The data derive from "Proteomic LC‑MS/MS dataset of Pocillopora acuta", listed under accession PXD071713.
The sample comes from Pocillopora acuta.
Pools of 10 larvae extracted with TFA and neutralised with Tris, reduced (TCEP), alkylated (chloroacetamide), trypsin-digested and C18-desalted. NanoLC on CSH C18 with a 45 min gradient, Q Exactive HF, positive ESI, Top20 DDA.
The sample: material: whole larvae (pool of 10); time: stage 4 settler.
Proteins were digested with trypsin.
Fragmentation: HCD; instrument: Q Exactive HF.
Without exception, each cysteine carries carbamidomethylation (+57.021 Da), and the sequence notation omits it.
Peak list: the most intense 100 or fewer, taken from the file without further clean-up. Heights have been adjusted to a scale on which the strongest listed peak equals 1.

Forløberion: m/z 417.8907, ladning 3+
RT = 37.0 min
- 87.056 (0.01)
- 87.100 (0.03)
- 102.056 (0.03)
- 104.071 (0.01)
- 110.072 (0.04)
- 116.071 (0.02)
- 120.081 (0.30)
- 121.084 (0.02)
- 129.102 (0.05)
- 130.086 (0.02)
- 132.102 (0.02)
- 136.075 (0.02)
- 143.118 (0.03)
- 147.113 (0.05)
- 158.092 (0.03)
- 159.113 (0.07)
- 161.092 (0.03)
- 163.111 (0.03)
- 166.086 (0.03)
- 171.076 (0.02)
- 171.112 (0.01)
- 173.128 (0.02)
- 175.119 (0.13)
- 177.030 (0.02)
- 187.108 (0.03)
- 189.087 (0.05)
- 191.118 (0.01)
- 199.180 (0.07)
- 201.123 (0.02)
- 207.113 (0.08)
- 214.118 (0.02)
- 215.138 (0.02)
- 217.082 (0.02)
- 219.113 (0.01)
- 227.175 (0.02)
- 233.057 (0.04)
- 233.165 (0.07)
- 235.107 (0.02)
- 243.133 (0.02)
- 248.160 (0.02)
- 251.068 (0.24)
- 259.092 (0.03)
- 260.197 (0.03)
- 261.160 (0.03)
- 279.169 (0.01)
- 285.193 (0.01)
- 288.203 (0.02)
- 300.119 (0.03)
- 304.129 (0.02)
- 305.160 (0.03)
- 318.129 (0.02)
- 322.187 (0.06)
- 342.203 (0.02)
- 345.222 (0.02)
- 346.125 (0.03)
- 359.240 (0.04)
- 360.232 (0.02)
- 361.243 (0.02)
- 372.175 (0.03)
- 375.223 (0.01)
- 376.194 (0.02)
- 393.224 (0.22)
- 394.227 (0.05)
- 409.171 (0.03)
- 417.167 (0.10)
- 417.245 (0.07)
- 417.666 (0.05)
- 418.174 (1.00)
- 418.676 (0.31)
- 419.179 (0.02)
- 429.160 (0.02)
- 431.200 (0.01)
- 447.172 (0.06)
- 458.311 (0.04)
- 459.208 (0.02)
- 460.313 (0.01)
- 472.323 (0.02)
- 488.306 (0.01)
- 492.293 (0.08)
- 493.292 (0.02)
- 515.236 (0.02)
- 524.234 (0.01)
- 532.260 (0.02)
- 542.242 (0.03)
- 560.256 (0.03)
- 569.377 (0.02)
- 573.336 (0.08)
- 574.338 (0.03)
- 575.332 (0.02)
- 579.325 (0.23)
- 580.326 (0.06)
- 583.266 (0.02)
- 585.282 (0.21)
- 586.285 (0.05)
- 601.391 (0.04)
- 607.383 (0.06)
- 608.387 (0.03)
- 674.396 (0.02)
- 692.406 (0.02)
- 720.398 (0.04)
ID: TSEELLSVAFR [confident]
Theoretical neutral mass: 1250.6507 Da | Mass error: -0.3 ppm | Matched intensity: 31% | Bonds covered: 9 of 10 | Protein: EF-hand domain-containing protein (PMEA_00009191, A0AAU9WPM9) | Protein positions: 540-550 | Observed mass: 1250.650 Da | Order not fixed by the main ion series: T1-S2
Peak assignments: 175.119 [y1] | 322.187 [y2] | 393.224 [y3] | 492.293 [y4] | 579.325 [y5] | 692.406 [y6] | 189.087 [b2] | 318.129 [b3] | 447.172 [b4] | 560.256 [b5] | 158.092 [y1-NH3] | 305.160 [y2-NH3] | 376.194 [y3-NH3] | 674.396 [y6-H2O] | 171.076 [b2-H2O] | 300.119 [b3-H2O] | 429.160 [b4-H2O] | 542.242 [b5-H2O] | 161.092 [a2] | 419.179 [a4] | 532.260 [a5] | 346.125 [int. SEE] | 372.175 [int. EEL] | 459.208 [int. SEEL] | 102.056 [Imm-E] | 120.081 [Imm-F] | 121.084 [Imm-F isotope] | 394.227 [y3 isotope] | 493.292 [y4 isotope] | 580.326 [y5 isotope]